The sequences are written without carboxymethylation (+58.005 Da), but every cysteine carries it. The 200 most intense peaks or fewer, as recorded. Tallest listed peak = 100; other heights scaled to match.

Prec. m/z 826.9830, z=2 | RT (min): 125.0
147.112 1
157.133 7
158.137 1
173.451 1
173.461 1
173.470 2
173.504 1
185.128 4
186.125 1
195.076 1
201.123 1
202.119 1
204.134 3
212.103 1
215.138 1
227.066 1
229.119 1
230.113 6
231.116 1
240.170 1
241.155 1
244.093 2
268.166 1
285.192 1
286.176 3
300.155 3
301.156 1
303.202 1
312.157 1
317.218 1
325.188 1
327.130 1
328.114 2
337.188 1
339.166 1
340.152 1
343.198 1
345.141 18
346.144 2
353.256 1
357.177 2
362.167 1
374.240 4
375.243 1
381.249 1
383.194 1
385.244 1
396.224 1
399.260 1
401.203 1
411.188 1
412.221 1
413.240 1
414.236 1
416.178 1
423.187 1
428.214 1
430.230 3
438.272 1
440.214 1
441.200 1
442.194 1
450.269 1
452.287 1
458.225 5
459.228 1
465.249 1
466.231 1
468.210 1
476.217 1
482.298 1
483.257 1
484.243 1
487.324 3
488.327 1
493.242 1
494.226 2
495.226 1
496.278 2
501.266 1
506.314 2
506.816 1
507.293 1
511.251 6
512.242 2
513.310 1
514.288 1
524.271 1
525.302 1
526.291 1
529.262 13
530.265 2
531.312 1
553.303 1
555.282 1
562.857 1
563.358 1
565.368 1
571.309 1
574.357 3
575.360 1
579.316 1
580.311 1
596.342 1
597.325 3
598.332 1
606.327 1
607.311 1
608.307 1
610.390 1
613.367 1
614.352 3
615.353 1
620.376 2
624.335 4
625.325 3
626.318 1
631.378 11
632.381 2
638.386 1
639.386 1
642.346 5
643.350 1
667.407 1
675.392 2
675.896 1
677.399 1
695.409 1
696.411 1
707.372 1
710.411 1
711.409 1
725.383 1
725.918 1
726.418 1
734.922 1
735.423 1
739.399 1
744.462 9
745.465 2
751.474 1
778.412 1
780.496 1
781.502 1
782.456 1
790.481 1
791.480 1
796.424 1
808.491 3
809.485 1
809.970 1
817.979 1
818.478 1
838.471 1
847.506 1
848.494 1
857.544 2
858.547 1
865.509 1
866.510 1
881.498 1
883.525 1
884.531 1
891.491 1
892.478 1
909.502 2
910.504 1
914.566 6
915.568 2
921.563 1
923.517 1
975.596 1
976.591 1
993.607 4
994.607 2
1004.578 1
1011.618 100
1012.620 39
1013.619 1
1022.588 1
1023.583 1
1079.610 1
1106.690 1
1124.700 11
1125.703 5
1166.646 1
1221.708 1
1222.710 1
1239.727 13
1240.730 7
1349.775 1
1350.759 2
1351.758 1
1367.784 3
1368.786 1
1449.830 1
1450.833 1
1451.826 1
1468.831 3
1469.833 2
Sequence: AITQDLPGLLGSLGLGK
Conf.: almost certain, 99%
Modifications: none
Molecular formula: C74H129N19O23
Calculated mass: 1651.9509 Da
Error: +0.3 ppm
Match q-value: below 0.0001
Residues the ladder does not order: A1-I2
Fragment ions:
| m/z | ion |
|---|---|
| 147.112 | y1 |
| 204.134 | y2 |
| 317.218 | y3 |
| 374.240 | y4 |
| 487.324 | y5 |
| 574.357 | y6 |
| 631.378 | y7 |
| 744.462 | y8 |
| 857.544 | y9 |
| 914.566 | y10 |
| 1011.618 | y11 |
| 506.314 | y11^2 |
| 1124.700 | y12 |
| 562.857 | y12^2 |
| 1239.727 | y13 |
| 1367.784 | y14 |
| 1468.831 | y15 |
| 734.922 | y15^2 |
| 185.128 | b2 |
| 286.176 | b3 |
| 414.236 | b4 |
| 529.262 | b5 |
| 642.346 | b6 |
| 739.399 | b7 |
| 796.424 | b8 |
| 909.502 | b9 |
| 1022.588 | b10 |
| 1079.610 | b11 |
| 1166.646 | b12 |
| 1449.830 | b15 |
| 186.125 | y2-18 |
| 613.367 | y7-18 |
| 614.352 | y7-17 |
| 993.607 | y11-18 |
| 1106.690 | y12-18 |
| 1349.775 | y14-18 |
| 1350.759 | y14-17 |
| 675.392 | y14-18^2 |
| 1450.833 | y15-18 |
| 725.918 | y15-18^2 |
| 782.456 | y16-18^2 |
| 268.166 | b3-18 |
| 396.224 | b4-18 |
| 511.251 | b5-18 |
| 624.335 | b6-18 |
| 625.325 | b6-17 |
| 778.412 | b8-18 |
| 891.491 | b9-18 |
| 892.478 | b9-17 |
| 1004.578 | b10-18 |
| 157.133 | a2 |
| 501.266 | a5 |
| 817.979 | prec-18^2 |
| 201.123 | internal SL |
| 202.119 | internal TQ-28 |
| 212.103 | internal TQ-18 |
| 215.138 | internal IT |
| 229.119 | internal DL |
| 230.113 | internal TQ |
| 244.093 | internal QD |
| 325.188 | internal ITQ-18 |
| 327.130 | internal TQD-18 |
| 343.198 | internal ITQ |
| 345.141 | internal TQD |
| 357.177 | internal QDL |
| 381.249 | internal LPGL |
| 383.194 | internal DLPG |
| 438.272 | internal PGLLG |
| 458.225 | internal ITQD |
| 525.302 | internal PGLLGS |
| 158.137 | a2 iso1 |
| 231.116 | internal TQ iso1 |
| 346.144 | internal TQD iso1 |
| 375.243 | y4 iso1 |
| 459.228 | internal ITQD iso1 |
| 488.327 | y5 iso1 |
| 506.816 | y11^2 iso1 |
| 530.265 | b5 iso1 |
| 563.358 | y12^2 iso1 |
| 575.360 | y6 iso1 |
| 615.353 | y7-17 iso1 |
| 632.381 | y7 iso1 |
| 643.350 | b6 iso1 |
| 675.896 | y14-18^2 iso1 |
| 726.418 | y15-18^2 iso1 |
| 735.423 | y15^2 iso1 |
| 745.465 | y8 iso1 |
| 818.478 | prec-18^2 iso1 |
| 858.547 | y9 iso1 |
| 910.504 | b9 iso1 |
| 915.568 | y10 iso1 |
| 994.607 | y11-18 iso1 |
| 1012.620 | y11 iso1 |
| 1013.619 | y11 iso2 |
| 1023.583 | b10 iso1 |
| 1125.703 | y12 iso1 |
| 1240.730 | y13 iso1 |
| 1351.758 | y14-17 iso1 |
| 1368.786 | y14 iso1 |
| 1451.826 | y15-18 iso1 |
| 1469.833 | y15 iso1 |

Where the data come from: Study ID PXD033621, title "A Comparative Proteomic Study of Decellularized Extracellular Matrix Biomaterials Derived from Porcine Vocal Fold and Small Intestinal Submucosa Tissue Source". Organism of origin: Sus scrofa. Conditions of this sample: material: vocal fold; treatment: decellularized. Enzymatic digestion was performed using trypsin. Source instrument: Orbitrap Fusion.